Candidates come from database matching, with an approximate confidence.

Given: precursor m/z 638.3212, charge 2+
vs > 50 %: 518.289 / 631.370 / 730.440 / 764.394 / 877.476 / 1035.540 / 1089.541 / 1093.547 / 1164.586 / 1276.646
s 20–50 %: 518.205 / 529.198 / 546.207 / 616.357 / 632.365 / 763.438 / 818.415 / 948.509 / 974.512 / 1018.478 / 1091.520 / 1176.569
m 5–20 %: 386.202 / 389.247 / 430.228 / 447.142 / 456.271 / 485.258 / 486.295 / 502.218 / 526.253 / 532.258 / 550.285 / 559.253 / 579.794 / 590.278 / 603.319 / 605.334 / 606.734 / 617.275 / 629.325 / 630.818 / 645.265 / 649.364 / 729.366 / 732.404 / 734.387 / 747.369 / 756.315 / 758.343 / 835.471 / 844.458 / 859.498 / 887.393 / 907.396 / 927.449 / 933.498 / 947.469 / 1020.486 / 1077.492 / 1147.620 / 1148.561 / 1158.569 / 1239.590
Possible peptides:
1. VSDDEVLETIR	99%
Formula: C53H90N14O22
Mass error: -5.9 ppm
Share of listed intensity explained: 38%
Backbone bonds with an ion: 8 of 10
Observed mass: 1274.628 Da
Residues whose order the peaks leave open: T9-R11
Matched peaks: 389.247 is y3, 518.289 is y4, 631.370 is y5, 730.440 is y6, 859.498 is y7, 974.512 is y8, 1089.541 is y9, 1176.569 is y10, 546.207 is b5, 645.265 is b6, 758.343 is b7, 887.393 is b8, 1158.569 is y10-H2O, 579.794 is y10-H2O(2+), 518.205 is a5, 617.275 is a6, 629.325 is precursor-H2O(2+)

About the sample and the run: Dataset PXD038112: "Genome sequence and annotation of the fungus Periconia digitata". Sample from Periconia digitata. The sample: strain: Y3 (CNCM I-4278); material: mycelium. Proteins were digested with trypsin. Data acquired on timsTOF Pro.